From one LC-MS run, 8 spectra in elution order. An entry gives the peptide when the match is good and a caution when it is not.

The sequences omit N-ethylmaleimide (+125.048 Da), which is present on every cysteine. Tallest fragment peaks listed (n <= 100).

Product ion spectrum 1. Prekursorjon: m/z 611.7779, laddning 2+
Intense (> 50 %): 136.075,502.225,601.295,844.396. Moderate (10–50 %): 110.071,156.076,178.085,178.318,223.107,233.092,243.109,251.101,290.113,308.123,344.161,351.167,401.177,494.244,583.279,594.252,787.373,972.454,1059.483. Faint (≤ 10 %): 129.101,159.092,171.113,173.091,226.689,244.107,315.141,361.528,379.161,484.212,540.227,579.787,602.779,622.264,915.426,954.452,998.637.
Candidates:
  YSGAGWVTGTSH - 0.99
Modified residues: none
Identified fragments: 110.071 (immonium H); 136.075 (immonium Y); 156.076 (y(1)); 159.092 (immonium W); 223.107 (a(2)); 233.092 (b(2)-H2O); 243.109 (y(2)); 244.107 (internal-GW); 251.101 (b(2)); 290.113 (b(3)-H2O); 308.123 (b(3)); 351.167 (a(4)); 379.161 (b(4)); 401.177 (y(4)); 484.212 (y(5)-H2O); 502.225 (y(5)); 583.279 (y(6)-H2O); 601.295 (y(6)); 602.779 (precursor-H2O++); 622.264 (b(6)); 787.373 (y(7)); 844.396 (y(8)); 915.426 (y(9)); 954.452 (y(10)-H2O); 972.454 (y(10)); 1059.483 (y(11))

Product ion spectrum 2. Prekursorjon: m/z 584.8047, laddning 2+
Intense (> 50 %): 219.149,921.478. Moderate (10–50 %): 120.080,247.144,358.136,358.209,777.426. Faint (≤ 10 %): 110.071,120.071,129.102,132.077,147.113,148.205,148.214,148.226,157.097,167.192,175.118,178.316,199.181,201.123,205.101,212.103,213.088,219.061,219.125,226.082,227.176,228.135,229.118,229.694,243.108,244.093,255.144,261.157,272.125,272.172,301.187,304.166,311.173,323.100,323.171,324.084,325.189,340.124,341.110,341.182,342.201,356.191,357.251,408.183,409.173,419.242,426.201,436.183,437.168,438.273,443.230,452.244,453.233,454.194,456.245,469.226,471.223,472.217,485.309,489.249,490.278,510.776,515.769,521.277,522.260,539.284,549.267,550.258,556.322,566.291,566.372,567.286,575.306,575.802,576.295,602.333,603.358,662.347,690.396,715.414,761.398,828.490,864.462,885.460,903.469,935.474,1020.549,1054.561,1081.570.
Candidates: none found

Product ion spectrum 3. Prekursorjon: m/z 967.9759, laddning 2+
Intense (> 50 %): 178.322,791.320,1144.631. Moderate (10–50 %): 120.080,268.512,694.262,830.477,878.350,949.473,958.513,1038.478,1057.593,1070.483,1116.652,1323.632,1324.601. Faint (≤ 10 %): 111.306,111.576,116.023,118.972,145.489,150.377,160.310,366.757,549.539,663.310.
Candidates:
  RTGSTTIIGAVSPPGGDFSD - 0.90
Modified residues: none
Identified fragments: 120.080 (immonium F); 694.262 (y(7)); 791.320 (y(8)); 830.477 (b(8)); 878.350 (y(9)); 958.513 (b(10)); 1057.593 (b(11)); 1144.631 (b(12))

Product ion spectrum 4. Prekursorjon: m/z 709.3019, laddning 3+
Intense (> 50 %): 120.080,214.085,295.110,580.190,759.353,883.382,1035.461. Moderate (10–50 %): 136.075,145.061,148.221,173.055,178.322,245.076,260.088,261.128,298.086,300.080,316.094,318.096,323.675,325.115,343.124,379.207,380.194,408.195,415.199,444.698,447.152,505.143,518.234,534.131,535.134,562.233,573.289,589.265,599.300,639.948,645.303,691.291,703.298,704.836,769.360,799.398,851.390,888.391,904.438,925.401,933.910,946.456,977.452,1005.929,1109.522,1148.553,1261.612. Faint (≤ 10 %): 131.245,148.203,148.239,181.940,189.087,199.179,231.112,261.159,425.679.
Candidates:
  N[Deamidated]GSTCEM[Oxidation]ILFEGEGHGFR - 0.90
Modified residues: deamidation on N1 and oxidation on M7
Identified fragments: 120.080 (immonium F); 145.061 (a(2)); 173.055 (b(2)); 260.088 (b(3)); 343.124 (b(4)-H2O); 379.207 (y(3)); 444.698 (y(8)++); 505.143 (internal-CEM[Oxidation]); 518.234 (y(9)++); 573.289 (y(5)); 703.298 (precursor-H2O+++); 704.836 (y(12)++); 759.353 (y(7)); 769.360 (y(13)++); 851.390 (y(14)-CH4SO++); 883.382 (y(14)++); 888.391 (y(8)); 925.401 (y(15)-NH3++); 933.910 (y(15)++); 1005.929 (y(17)++); 1035.461 (y(9)); 1148.553 (y(10)); 1261.612 (y(11))

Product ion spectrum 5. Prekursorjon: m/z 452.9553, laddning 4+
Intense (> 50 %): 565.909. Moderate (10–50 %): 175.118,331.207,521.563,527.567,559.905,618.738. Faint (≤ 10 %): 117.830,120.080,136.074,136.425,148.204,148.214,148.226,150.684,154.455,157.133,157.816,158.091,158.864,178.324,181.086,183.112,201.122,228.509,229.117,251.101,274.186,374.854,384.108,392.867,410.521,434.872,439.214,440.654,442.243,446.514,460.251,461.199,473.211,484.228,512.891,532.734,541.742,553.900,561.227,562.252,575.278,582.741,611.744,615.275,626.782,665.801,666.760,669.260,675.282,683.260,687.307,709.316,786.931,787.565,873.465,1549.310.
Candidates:
  IDYSTFDILQDEGVR plus a calcium ion in place of two protons (+37.947 Da), site not determined - 0.90
Identified fragments: 120.080 (immonium F); 136.074 (immonium Y); 158.091 (y(1)-NH3); 175.118 (y(1)); 201.122 (a(2)); 229.117 (b(2)); 274.186 (y(2)); 331.207 (y(3)); 442.243 (y(4)-H2O); 460.251 (y(4)); 461.199 (b(4)-H2O); 532.734 (y(9)-H2O++); 541.742 (y(9)++); 562.252 (b(5)-H2O); 575.278 (y(5)); 615.275 (y(10)++); 665.801 (y(11)++); 709.316 (y(12)++)

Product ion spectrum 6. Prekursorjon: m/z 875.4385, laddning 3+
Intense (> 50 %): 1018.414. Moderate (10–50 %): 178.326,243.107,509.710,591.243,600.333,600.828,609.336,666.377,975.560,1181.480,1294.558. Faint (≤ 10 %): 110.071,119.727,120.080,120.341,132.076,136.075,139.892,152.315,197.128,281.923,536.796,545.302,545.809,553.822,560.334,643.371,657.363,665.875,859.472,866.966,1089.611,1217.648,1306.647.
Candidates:
  QIDVHAIVVNQLLYPEENSSCK - 0.90
Modified residues: only the fixed ones
Identified fragments: 110.071 (immonium H); 136.075 (immonium Y); 243.107 (internal-NQ); 509.710 (y(8)++); 536.796 (b(10)-NH3++); 545.302 (b(10)++); 545.809 (b(10)++ 13C); 591.243 (y(9)++); 600.333 (b(11)-H2O++); 600.828 (b(11)-NH3++); 609.336 (b(11)++); 657.363 (b(12)-NH3++); 665.875 (b(12)++); 666.377 (b(12)++ 13C); 859.472 (b(8)-NH3); 975.560 (b(9)); 1018.414 (y(8)); 1089.611 (b(10)); 1181.480 (y(9)); 1217.648 (b(11)); 1294.558 (y(10))

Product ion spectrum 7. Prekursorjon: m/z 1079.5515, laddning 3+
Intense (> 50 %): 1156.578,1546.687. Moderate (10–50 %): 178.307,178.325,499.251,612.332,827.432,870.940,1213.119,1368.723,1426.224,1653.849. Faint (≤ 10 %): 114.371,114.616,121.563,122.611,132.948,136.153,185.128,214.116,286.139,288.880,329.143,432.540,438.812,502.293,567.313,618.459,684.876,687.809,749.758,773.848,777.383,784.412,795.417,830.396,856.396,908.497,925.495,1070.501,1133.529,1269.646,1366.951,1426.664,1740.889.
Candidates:
  LANSPESLLPSSSNVSPTSPEYALGHVLGANK - 0.90
Modified residues: none
Identified fragments: 185.128 (b(2)); 214.116 (internal-NV); 286.139 (internal-SPT); 502.293 (y(5)); 827.432 (y(16)++); 870.940 (y(17)++); 925.495 (b(9)); 1156.578 (y(23)++); 1213.119 (y(24)++); 1269.646 (y(25)++); 1368.723 (y(13)); 1426.224 (y(28)++); 1653.849 (y(16)); 1740.889 (y(17))

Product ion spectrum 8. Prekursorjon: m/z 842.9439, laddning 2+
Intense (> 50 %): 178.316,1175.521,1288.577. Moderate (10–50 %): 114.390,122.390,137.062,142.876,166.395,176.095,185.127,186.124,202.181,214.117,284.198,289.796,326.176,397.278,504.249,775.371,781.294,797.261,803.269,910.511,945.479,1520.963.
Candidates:
  ALVLLDDGIVGDPMEK - 0.90
Modified residues: none
Identified fragments: 185.127 (b(2)); 284.198 (b(3)); 397.278 (b(4)); 504.249 (y(4)); 775.371 (y(7)); 910.511 (b(9)); 945.479 (y(9)); 1175.521 (y(11))

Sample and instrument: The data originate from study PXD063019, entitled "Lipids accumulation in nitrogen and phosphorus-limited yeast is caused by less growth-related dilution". The study's record names Yarrowia lipolytica and Rhodotorula toruloides. Recorded for this sample: strain: IFO0880; material: cells; method: label-free data-dependent acquisition, Orbitrap Fusion Lumos. The peptides result from digestion with trypsin. The experiment used HCD for fragmentation.